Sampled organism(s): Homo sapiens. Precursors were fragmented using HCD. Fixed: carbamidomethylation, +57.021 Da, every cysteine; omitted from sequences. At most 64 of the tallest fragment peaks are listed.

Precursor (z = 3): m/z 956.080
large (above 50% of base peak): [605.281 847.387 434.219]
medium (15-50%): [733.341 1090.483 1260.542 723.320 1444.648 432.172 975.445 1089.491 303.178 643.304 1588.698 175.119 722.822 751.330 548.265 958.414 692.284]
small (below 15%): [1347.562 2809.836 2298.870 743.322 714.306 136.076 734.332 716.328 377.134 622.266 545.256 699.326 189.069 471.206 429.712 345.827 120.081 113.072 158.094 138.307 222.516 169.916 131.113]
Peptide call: GMMGMLASQQNQSGPSGNNQNQGNMQR with an M+1 precursor
Conf.: 85%
Not ruled out: other - 15%
Modifications: none
Formula: C109H181N41O42S4
Matched intensity: 75%
Source protein: TAR DNA-binding protein 43 (TARDBP, Q13148)
Order taken from the database: G1-M2, M3-G4, M5-A7, S8-Q12, G17-N18
Peaks accounted for: 175.12 -> y1, 303.18 -> y2, 434.22 -> y3, 548.27 -> y4, 605.28 -> y5, 733.34 -> y6, 847.39 -> y7, 975.45 -> y8, 1089.49 -> y9, 545.26 -> y9^2, 1260.54 -> y11, 1347.56 -> y12, 1444.65 -> y13, 722.82 -> y13^2, 751.33 -> y14^2, 1588.70 -> y15, 189.07 -> b2, 377.13 -> b4, 692.28 -> b7, 158.09 -> y1-17, 716.33 -> y6-17, 958.41 -> y8-17, 622.27 -> y11-17^2, 714.31 -> y13-17^2, 723.32 -> y13^2 iso1